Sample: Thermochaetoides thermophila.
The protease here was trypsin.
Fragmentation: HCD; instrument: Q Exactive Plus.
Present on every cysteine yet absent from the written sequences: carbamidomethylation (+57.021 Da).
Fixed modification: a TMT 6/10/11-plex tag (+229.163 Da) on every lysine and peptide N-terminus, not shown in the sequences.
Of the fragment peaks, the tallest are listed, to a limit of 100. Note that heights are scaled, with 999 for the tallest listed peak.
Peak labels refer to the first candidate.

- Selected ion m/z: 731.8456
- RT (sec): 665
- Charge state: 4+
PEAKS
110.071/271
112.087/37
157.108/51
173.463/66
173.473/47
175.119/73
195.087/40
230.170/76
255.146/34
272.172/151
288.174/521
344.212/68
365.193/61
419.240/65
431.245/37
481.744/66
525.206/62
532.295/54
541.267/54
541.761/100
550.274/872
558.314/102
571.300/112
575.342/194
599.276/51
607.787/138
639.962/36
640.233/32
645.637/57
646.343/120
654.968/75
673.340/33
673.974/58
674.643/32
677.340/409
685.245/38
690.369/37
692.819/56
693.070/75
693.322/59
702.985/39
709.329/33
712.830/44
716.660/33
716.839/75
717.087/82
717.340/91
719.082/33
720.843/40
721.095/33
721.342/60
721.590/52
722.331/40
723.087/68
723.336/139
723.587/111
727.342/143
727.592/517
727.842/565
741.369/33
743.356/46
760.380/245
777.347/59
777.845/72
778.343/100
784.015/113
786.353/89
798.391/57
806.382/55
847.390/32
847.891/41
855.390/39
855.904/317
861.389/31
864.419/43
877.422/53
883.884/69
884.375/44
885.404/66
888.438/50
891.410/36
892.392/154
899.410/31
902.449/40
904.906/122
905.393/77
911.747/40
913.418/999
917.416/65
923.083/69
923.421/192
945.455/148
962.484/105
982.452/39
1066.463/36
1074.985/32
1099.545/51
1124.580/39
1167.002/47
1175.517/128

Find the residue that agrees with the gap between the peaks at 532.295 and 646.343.
Measured gap 114.048 versus residue mass 114.043: a match to asparagine (N).

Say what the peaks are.
913.418 [b14++] | 550.274 [y9++] | 727.842 [parent-NH3++++ isotope] | 288.174 [y4++] | 727.592 [parent-NH3++++] | 677.340 [b10++] | 855.904 [b13++] | 110.071 [imm H] | 760.380 [b5+] | 575.342 [y4+] | 892.392 [y15++] | 272.172 [y2+] | 945.455 [y8-NH3+] | 727.342 [parent-H2O++++] | 607.787 [y10++] | 1175.517 [b19++] | 904.906 [b14-NH3++] | 646.343 [b4+] | 784.015 [b19+++] | 571.300 [b8++] | 962.484 [y8+] | 558.314 [y4-NH3+] | 541.761 [y9-NH3++] | 778.343 [y13-NH3++ isotope] | 786.353 [y13++] | 230.170 [cleaved tag] | 654.968 [b15+++] | 175.119 [y1+] | 777.845 [y13-NH3++] | 883.884 [y15-NH3++] | 344.212 [b1+] | 481.744 [y8++] | 917.416 [b22+++] | 777.347 [y13-H2O++] | 673.974 [b16+++] | 798.391 [b12++] | 541.267 [y9-H2O++] | 532.295 [b3+] | 599.276 [y10-NH3++] | 1099.545 [y9+] | 157.108 [y1-H2O+] | 888.438 [y7-NH3+] | 1167.002 [b19-NH3++] | 743.356 [b5-NH3+] | 847.891 [b13-NH3++ isotope] | 195.087 [HG internal] | 702.985 [b17+++] | 685.245 [PDQNDD internal] | 431.245 [b2+] | 690.369 [y5+] | 112.087 [imm R-NH3] | 255.146 [y2-NH3+] | 741.369 [b11++] | 673.340 [y5-NH3+] | 847.390 [b13-NH3++]

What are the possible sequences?
NSTNNPQRPDQNDDHGSQDFRPR (99%)

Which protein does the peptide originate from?
Mitochondrial respiratory chain complexes assembly protein rca1-like protein (CTHT_0029080, G0S820, Chaetomium thermophilum), residues 47 to 69.

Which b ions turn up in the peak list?
b1, b2, b3, b4, b5, b8, b10, b11, b12, b13, b14, b15, b16, b17, b19 and b22.

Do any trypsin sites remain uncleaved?
No missed cleavages.

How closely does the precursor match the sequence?
Using the theoretical m/z of 731.8450, one obtains an error of +0.8 ppm.